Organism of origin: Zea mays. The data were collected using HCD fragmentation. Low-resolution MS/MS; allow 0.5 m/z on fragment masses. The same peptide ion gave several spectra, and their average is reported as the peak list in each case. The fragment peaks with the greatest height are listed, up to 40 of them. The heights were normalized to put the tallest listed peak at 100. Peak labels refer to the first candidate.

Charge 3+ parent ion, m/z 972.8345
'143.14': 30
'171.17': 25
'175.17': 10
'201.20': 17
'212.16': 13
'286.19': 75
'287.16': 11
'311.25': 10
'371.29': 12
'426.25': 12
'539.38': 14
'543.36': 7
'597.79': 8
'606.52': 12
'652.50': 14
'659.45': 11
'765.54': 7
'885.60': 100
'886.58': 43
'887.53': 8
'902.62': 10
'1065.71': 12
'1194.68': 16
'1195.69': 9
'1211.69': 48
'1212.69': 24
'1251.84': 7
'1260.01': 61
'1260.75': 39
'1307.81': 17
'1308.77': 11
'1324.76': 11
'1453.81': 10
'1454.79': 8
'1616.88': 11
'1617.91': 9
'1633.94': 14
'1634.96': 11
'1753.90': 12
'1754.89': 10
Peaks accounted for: 885.60 -> y7 | 286.19 -> b3 | 1260.01 -> y21++ | 1211.69 -> y10 | 886.58 -> y7 iso1 | 143.14 -> a2 | 171.17 -> b2 | 1212.69 -> y10 iso1 | 1194.68 -> y10-NH3 | 371.29 -> a4 | 606.52 -> y10++ | 1753.90 -> y14 | 659.45 -> y5 | 1324.76 -> y11 | 1616.88 -> y13 | 1754.89 -> y14 iso1 | 1453.81 -> y12 | 175.17 -> y1 | 1195.69 -> y10-NH3 iso1 | 1617.91 -> y13 iso1 | 1454.79 -> y12 iso1
Top candidate: GLDIPNVDLIIHYELPNDPETFVHR 0.90
PTMs: none | Elemental formula: C133H202N34O40 | Calculated monoisotopic mass: 2915.4818 Da | Matched intensity: 69%